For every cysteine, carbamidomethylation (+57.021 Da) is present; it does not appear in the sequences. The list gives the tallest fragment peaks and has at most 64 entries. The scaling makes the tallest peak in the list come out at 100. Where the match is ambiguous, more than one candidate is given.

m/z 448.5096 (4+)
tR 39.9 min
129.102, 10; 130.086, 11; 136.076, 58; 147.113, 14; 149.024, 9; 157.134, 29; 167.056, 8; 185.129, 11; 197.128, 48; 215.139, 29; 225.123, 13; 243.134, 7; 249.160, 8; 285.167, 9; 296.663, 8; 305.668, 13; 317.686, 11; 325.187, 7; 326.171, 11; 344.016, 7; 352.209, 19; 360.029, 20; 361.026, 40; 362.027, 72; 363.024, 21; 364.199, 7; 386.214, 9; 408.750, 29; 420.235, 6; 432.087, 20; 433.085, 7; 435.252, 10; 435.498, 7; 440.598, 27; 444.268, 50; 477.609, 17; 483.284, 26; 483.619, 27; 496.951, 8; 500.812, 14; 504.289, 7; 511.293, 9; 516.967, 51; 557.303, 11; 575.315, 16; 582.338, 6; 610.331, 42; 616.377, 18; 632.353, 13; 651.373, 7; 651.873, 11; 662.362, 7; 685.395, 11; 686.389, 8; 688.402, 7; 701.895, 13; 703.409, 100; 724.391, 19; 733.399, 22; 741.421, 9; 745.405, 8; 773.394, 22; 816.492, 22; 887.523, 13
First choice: ELTQRYLALSARLEK - very strong, 99%
PTMs: none
Monoisotopic mass: 1790.0050 Da
From protein: Speriolin-like protein (SPATC1L, Q9H0A9)
Species: Homo sapiens
Residues the ladder does not order: E1-L2, A11-R12, L13-E14
Peak annotations: y1-H2O at 129.102, y1-NH3 at 130.086, Imm-Y at 136.076, y1 at 147.113, int(LA-CO) at 157.134, int(LA) at 185.129, a2 at 215.139, b2-H2O at 225.123, b2 at 243.134, int(QR) at 285.167, b5-H2O 2+ at 305.668, b3-H2O at 326.171, y6 2+ at 352.209, int(TQR) at 386.214, y7 2+ at 408.750, y11 3+ at 440.598, y8 2+ at 444.268, y12 3+ at 483.284, y12 3+ M+1 at 483.619, y9 2+ at 500.812, int(RYLA) at 504.289, y13 3+ at 516.967, y10 2+ at 582.338, b5-H2O at 610.331, y5 at 616.377, y11-NH3 2+ at 651.873, y6-H2O at 685.395, y6-NH3 at 686.389, b12 2+ at 701.895, y6 at 703.409, b6-H2O at 773.394, y7 at 816.492, y8 at 887.523

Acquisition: Biological source: Homo sapiens. The digestion used trypsin. For these spectra the fragmentation method was HCD.